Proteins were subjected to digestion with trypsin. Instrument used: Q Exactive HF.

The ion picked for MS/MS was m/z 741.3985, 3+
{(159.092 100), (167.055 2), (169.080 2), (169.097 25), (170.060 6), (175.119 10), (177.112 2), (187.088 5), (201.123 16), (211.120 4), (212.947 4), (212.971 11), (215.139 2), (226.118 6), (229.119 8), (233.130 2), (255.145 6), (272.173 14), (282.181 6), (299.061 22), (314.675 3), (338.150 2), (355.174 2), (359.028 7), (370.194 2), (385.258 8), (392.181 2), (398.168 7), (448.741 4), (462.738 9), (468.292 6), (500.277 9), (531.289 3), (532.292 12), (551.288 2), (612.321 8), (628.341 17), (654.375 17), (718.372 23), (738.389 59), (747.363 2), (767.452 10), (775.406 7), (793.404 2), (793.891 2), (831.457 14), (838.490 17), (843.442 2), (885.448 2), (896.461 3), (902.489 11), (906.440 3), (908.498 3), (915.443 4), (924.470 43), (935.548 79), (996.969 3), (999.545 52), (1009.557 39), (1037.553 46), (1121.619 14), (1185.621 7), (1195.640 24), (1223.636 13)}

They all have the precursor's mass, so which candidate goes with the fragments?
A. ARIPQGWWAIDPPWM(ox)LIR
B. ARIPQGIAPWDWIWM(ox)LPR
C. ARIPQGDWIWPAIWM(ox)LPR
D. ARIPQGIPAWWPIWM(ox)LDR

C (ARIPQGDWIWPAIWM(ox)LPR). Matched b and y fragment ions: 2 for A, 6 for B, 16 for C and 1 for D.

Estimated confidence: 0.99
Peaks accounted for:
- imm W, 159.092
- PA internal, 169.097
- y1, 175.119
- b2-NH3, 211.120
- PQ internal, 226.118
- y2-NH3, 255.145
- y2, 272.173
- PAI internal, 282.181
- y3, 385.258
- PQGD internal, 398.168
- b8++, 462.738
- y4-CH4SO, 468.292
- y8++, 500.277
- y4, 532.292
- b10++, 612.321
- y5-CH4SO, 654.375
- y5, 718.372
- b7, 738.389
- y6-CH4SO, 767.452
- y6, 831.457
- y7-CH4SO, 838.490
- y7, 902.489
- b8, 924.470
- y8-CH4SO, 935.548
- y8, 999.545
- a9, 1009.557
- b9, 1037.553
- y9, 1185.621
- a10, 1195.640
- b10, 1223.636